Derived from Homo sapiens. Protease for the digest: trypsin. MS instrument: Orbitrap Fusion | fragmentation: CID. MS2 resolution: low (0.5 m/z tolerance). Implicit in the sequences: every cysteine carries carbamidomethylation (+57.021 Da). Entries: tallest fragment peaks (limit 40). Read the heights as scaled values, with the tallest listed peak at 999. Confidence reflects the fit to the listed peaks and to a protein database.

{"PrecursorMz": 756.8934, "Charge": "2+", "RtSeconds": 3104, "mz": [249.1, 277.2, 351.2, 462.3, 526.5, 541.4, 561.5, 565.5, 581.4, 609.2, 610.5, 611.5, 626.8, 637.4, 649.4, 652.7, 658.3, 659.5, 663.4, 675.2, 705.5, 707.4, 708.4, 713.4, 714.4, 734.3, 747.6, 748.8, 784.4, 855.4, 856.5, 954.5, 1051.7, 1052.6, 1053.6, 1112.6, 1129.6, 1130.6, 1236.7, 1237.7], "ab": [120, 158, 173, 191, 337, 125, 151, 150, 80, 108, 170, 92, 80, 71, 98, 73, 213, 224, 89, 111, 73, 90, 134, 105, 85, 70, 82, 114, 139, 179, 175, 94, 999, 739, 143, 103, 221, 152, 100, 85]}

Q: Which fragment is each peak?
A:
713.4 → y7
784.4 → y8 +A
855.4 → y9 +A
954.5 → y10 +V
1051.7 → y11 +P
526.5 → y11^2+
1236.7 → y13 +GQ
277.2 → b2 +LY
462.3 → b4 +GQ
658.3 → b6 +PV
581.4 → y12-H2O^2+
249.1 → a2
541.4 → y5 or b5-H2O
1052.6 → y11 isotope
1237.7 → y13 isotope

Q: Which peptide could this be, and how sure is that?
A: LYGQPVAAGDTPAPR (99%)

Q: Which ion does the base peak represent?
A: m/z 1051.7, ion y11, the last 11 residues (PVAAGDTPAPR), charge 1+.

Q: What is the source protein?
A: RRP12-like protein (RRP12, Q5JTH9), residues 696 to 710.

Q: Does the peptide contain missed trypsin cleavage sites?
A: Zero.

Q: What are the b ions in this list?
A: b2, b4 and b6.